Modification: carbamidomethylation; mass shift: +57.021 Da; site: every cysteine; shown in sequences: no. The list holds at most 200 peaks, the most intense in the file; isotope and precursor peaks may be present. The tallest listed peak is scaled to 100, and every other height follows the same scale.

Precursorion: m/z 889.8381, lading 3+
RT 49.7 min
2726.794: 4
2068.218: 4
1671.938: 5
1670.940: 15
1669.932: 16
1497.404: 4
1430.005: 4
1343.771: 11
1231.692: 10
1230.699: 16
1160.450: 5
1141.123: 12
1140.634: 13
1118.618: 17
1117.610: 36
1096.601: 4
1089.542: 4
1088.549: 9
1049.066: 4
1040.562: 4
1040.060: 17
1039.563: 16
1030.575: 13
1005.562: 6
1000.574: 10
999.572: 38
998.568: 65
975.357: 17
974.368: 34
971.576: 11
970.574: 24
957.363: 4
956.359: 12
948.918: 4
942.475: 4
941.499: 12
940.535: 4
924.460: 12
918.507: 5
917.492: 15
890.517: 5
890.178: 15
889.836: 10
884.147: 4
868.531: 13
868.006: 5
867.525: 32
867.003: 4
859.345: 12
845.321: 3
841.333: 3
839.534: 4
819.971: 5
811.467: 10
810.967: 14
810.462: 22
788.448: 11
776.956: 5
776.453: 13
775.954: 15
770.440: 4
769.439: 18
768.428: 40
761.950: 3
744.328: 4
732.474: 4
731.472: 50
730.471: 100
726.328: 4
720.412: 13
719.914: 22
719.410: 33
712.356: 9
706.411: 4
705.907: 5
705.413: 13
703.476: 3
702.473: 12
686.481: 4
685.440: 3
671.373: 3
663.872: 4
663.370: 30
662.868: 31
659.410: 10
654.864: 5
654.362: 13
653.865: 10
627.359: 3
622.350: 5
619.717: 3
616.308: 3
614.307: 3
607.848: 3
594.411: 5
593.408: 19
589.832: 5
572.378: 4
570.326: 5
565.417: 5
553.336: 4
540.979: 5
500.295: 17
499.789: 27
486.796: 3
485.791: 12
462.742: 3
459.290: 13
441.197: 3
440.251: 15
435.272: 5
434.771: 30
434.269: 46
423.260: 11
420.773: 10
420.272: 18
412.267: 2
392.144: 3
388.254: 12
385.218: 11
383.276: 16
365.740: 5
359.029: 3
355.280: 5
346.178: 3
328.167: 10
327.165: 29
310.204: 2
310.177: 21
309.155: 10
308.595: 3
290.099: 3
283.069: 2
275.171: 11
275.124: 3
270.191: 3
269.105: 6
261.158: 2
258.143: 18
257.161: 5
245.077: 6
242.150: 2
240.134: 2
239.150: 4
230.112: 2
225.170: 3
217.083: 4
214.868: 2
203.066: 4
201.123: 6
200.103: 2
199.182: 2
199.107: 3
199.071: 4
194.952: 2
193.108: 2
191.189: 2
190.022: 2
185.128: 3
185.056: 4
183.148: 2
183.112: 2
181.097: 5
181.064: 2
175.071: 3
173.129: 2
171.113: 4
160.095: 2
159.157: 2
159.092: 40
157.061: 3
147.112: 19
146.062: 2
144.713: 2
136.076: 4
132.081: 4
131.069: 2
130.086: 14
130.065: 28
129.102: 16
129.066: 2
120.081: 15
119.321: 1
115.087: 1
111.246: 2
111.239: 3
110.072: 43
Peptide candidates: {"RLLPLHHMPTQLLSIEESLALQK": "99%"}
Modifications: none; Elemental formula: C120H203N33O33S; Intensity explained: 69%; Bonds covered: 18 of 22; From protein: DNA-directed RNA polymerase II subunit GRINL1A (POLR2M, P0CAP2); Protein positions: 292-314; Order not shown by the fragments: R1-L2, P4-L5, P9-Q11
Fragment assignments: y1 +K = 147.112 | y2 +Q = 275.171 | y3 +L = 388.254 | y4 +A = 459.290 | y5 +L = 572.378 | y6 +S = 659.410 | y7 +E = 788.448 | y8 +E = 917.492 | y9 +I = 1030.575 | y10 +S = 1117.610 | y11 +L = 1230.699 | y12 +L = 1343.771 | y15 +PTQ = 1669.932 | b2 +RL = 270.191 | b3 +L = 383.276 | b5 +PL = 593.408 | b6 +H = 730.471 | b6(2+) = 365.740 | b7 +H = 867.525 | b7(2+) = 434.269 | b8 +M = 998.568 | b8(2+) = 499.789 | b11(2+) +PTQ = 662.868 | b12(2+) +L = 719.410 | b13(2+) +L = 775.954 | b16(2+) +SIE = 940.535 | b20(2+) = 1140.634 | y1-H2O = 129.102 | y1-NH3 = 130.086 | y2-H2O = 257.161 | y2-NH3 = 258.143 | b10-H2O(2+) = 589.832 | b11-H2O(2+) = 653.865 | b11-NH3(2+) = 654.362 | b14-H2O(2+) = 810.462 | b15-H2O(2+) = 867.003 | b18-H2O(2+) = 1039.563 | b19-NH3(2+) = 1096.601 | a3 = 355.280 | a5 = 565.417 | a6 = 702.473 | a7 = 839.534 | a8 = 970.574 | p(3+) = 889.836 | int PT-CO = 171.113 | int LS-CO = 173.129 | int PT-H2O = 181.097 | int LS-H2O = 183.112 | int LA = 185.128 | int ES-H2O = 199.071 | int PT = 199.107 | int LS = 201.123 | int ES = 217.083 | int TQ = 230.112 | int QL = 242.150 | int HM = 269.105 | int HH = 275.124 | int PTQ-H2O = 309.155 | int PTQ = 327.165 | int PTQL = 440.251 | int PTQLL = 553.336 | imm(H) = 110.072 | int PTQ iso1 = 328.167 | b7(2+) iso1 = 434.771 | b7(2+) iso2 = 435.272 | b8(2+) iso1 = 500.295 | b5 iso1 = 594.411 | b11-NH3(2+) iso1 = 654.864 | b11(2+) iso1 = 663.370 | b11(2+) iso2 = 663.872 | a6 iso1 = 703.476 | b12(2+) iso1 = 719.914 | b12(2+) iso2 = 720.412 | b6 iso1 = 731.472 | b6 iso2 = 732.474 | b13(2+) iso1 = 776.453 | b13(2+) iso2 = 776.956 | b14-H2O(2+) iso1 = 810.967 | b14-H2O(2+) iso2 = 811.467 | b7 iso1 = 868.531 | p(3+) iso1 = 890.178 | p(3+) iso2 = 890.517 | a8 iso1 = 971.576 | b8 iso1 = 999.572 | b8 iso2 = 1000.574 | b18-H2O(2+) iso1 = 1040.060 | b18-H2O(2+) iso2 = 1040.562 | y10 iso1 = 1118.618 | y11 iso1 = 1231.692 | y15 iso1 = 1670.940 | y15 iso2 = 1671.938

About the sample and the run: The sample was sourced from Homo sapiens. Fragmentation = HCD.